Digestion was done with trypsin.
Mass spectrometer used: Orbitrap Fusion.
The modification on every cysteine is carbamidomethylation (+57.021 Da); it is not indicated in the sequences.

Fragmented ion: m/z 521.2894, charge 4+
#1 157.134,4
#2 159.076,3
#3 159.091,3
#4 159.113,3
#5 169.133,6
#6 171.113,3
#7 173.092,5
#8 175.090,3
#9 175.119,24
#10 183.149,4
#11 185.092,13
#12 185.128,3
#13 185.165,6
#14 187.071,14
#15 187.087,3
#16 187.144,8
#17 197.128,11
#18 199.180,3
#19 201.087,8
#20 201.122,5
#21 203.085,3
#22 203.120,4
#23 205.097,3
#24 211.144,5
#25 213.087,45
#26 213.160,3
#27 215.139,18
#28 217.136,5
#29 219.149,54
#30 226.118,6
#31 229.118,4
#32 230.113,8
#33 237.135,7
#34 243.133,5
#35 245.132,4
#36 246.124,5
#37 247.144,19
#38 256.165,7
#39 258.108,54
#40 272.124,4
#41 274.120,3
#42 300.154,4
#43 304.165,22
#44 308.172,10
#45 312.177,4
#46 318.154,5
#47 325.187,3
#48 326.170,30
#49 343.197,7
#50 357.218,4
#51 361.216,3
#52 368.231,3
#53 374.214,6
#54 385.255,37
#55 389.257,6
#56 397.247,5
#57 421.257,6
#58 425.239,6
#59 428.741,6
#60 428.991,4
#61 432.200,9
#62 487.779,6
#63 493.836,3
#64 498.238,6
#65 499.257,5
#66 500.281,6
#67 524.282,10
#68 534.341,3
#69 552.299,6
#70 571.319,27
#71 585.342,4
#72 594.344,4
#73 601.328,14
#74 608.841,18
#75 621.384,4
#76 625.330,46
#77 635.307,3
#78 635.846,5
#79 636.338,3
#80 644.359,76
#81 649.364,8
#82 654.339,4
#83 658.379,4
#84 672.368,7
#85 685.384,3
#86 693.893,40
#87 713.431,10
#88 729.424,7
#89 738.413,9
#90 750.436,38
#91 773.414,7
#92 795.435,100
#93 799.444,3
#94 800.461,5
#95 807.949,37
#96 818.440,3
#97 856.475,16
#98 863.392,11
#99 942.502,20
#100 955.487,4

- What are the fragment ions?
  175.119 y1; 374.214 y4; 818.440 y9; 487.779 y10^2; 552.299 y11^2; 608.841 y12^2; 644.359 y13^2; 693.893 y14^2; 750.436 y15^2; 807.949 y16^2; 856.475 y17^2; 571.319 y17^3; 258.108 b3; 635.846 y13-NH3^2; 685.384 y14-NH3^2; 230.113 a3; 157.134 int AL-CO; 159.076 int TG; 171.113 int VA; 183.149 int IP-CO; 185.092 int PD-CO; 185.128 int AL; 185.165 int LV-CO; 187.071 int GE; 201.122 int DL-CO; 211.144 int IP; 213.087 int PD; 213.160 int LV; 215.139 int EI-CO; 229.118 int DL; 243.133 int EI; 300.154 int GEI; 326.170 int IPD; 425.239 int PDLV; 500.281 int LERT

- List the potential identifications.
  AGEIPDLVALERTGTGKGAAR
ID confidence: 99%
Alternative assignments: none in contention

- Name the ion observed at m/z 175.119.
  m/z 175.119: y1, the last residue (R), charge 1+.

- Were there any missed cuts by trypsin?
  2 skipped, after R12 and K17.

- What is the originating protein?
  Large ribosomal subunit protein bL25 (rplY, Q5LV90, Ruegeria pomeroyi), residues 2 to 22.